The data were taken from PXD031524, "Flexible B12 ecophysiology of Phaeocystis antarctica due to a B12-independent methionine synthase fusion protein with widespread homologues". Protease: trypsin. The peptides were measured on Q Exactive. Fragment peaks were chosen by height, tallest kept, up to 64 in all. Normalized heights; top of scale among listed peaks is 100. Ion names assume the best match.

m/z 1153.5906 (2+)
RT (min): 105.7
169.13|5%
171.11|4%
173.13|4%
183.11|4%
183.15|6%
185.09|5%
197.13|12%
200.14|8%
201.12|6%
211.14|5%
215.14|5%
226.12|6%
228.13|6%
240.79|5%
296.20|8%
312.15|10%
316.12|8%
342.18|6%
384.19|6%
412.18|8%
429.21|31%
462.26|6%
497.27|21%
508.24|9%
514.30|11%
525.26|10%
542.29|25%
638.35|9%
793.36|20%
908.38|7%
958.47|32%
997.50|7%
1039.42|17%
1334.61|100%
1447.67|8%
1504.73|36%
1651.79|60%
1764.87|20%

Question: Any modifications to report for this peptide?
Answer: Modifications to report: none.

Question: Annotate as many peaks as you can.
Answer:
462.26 y4
793.36 y7
908.38 y8
1039.42 y9
1334.61 y12
1447.67 y13
1504.73 y14
1651.79 y15
1764.87 y16
201.12 b2
429.21 b4
542.29 b5
183.11 b2-H2O
412.18 b4-NH3
525.26 b5-NH3
638.35 b6-NH3
173.13 a2
514.30 a5
169.13 int PV-CO
171.11 int GL
183.15 int LP-CO
197.13 int PV
200.14 int NL-CO
211.14 int LP
228.13 int NL
296.20 int PVV
316.12 int SNN
342.18 int NNL

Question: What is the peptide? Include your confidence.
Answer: LSNNLIFGLPVVMDTDDDSIK (90%)

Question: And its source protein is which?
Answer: Sulfate adenylyltransferase (PANT1444_LOCUS11596, A0A7S0HQS1), residues 102 to 122.